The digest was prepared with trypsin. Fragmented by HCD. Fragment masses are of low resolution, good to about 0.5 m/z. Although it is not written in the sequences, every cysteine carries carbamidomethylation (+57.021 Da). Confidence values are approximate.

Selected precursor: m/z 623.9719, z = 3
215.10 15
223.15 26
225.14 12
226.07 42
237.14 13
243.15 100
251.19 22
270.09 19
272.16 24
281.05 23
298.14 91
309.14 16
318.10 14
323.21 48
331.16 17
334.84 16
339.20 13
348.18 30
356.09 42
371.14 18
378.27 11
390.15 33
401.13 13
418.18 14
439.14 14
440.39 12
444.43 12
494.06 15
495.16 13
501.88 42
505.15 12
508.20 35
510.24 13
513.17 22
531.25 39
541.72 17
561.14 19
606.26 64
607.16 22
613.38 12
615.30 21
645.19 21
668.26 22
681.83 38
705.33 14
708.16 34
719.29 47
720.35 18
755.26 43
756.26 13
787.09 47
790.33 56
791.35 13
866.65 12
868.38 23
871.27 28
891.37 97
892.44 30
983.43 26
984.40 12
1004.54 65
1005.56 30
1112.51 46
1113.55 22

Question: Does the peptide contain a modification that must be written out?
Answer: None.

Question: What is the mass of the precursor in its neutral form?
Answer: Taking the proton mass 1.00728 off the m/z and then multiplying by 3 gives 1868.894 Da.

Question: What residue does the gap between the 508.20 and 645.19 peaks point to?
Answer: Spacing 136.99 -> histidine (H), residue mass 137.06.

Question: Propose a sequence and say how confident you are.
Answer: HCPIHIEDISHLNER, probability 99%

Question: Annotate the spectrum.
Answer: a_2 270.09, b_2 298.14, b_5++ 323.21, y_5++ or b_8+++ 334.84, y_6++ 378.27, y_3-NH3 401.13, y_3 418.18, b_7++ 444.43, b_8++ 501.88, b_4 508.20, y_4 531.25, y_10++ 613.38, b_5 645.19, y_5 668.26, y_11++ 681.83, y_6 755.26, y_6 isotope 756.26, y_13++ 787.09, y_7 868.38, y_8 983.43, y_8 isotope 984.40, y_9 1112.51, y_9 isotope 1113.55

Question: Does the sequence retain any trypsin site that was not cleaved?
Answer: No site was missed.

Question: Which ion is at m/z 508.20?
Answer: m/z 508.20 is assigned as b_4, that is, the first 4 residues (HCPI), charge 1+.

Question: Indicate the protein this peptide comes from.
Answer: Plipastatin synthase subunit C (ppsC, P39847), residues 85 to 99.

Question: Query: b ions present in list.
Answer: b2, b4, b5, b7 and b8.